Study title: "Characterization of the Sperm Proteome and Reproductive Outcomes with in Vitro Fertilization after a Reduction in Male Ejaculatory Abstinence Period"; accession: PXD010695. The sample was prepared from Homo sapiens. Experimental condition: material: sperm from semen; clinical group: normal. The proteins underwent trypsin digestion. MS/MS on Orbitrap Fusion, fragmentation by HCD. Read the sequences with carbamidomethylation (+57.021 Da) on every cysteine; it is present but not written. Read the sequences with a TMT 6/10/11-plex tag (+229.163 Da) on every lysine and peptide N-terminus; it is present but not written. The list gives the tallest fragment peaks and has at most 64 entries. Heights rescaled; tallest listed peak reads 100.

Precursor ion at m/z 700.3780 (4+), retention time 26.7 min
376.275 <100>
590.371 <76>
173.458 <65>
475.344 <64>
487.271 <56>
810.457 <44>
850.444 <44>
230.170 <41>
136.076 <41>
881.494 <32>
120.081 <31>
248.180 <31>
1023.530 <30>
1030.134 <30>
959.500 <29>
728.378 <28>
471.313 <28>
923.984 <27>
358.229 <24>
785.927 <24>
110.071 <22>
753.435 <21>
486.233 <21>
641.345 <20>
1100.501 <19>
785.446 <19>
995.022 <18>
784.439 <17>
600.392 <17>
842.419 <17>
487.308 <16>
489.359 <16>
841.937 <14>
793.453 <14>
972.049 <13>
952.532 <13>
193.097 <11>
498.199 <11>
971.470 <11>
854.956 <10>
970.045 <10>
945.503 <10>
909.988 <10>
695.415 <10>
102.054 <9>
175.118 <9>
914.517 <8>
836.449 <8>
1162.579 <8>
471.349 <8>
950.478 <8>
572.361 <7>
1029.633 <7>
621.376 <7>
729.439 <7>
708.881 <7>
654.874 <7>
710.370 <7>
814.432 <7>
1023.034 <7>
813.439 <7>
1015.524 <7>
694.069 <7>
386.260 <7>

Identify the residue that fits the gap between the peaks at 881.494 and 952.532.
The gap is 71.038, which matches alanine (A), residue mass 71.037.

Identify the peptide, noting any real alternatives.
QEPGSNEEIKEFAAGYN[Deamidated]VK, confident, 99%

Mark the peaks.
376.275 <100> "y1"
590.371 <76> "y3"
173.458 <65> "unknown"
475.344 <64> "y2"
487.271 <56> "b2"
810.457 <44> "y5"
850.444 <44> "b11++"
230.170 <41> "whole tag"
136.076 <41> "imm Y"
881.494 <32> "y6"
120.081 <31> "imm F"
248.180 <31> "unknown"
1023.530 <30> "b15++"
1030.134 <30> "unknown"
959.500 <29> "b13++"
728.378 <28> "b5"
471.313 <28> "unknown"
923.984 <27> "b12++"
358.229 <24> "b1"
785.927 <24> "b10++"
110.071 <22> "unknown"
753.435 <21> "y4"
486.233 <21> "unknown"
641.345 <20> "b4"
1100.501 <19> "b8"
785.446 <19> "unknown"
995.022 <18> "b14++"
784.439 <17> "unknown"
600.392 <17> "internal-EIK"
842.419 <17> "b6"
487.308 <16> "internal-KE"
489.359 <16> "unknown"
841.937 <14> "b11-NH3++"
793.453 <14> "y10++"
972.049 <13> "unknown"
952.532 <13> "y7"
193.097 <11> "unknown"
498.199 <11> "unknown"
971.470 <11> "b7"
854.956 <10> "unknown"
970.045 <10> "unknown"
945.503 <10> "unknown"
909.988 <10> "unknown"
695.415 <10> "unknown"
102.054 <9> "imm E"
175.118 <9> "unknown"
914.517 <8> "y12++"
836.449 <8> "unknown"
1162.579 <8> "b17++"
471.349 <8> "internal-IK"
950.478 <8> "unknown"
572.361 <7> "y3-H2O"
1029.633 <7> "unknown"
621.376 <7> "unknown"
729.439 <7> "internal-EEIK"
708.881 <7> "unknown"
654.874 <7> "unknown"
710.370 <7> "b5-H2O"
814.432 <7> "y18+++"
1023.034 <7> "unknown"
813.439 <7> "unknown"
1015.524 <7> "unknown"
694.069 <7> "unknown"
386.260 <7> "unknown"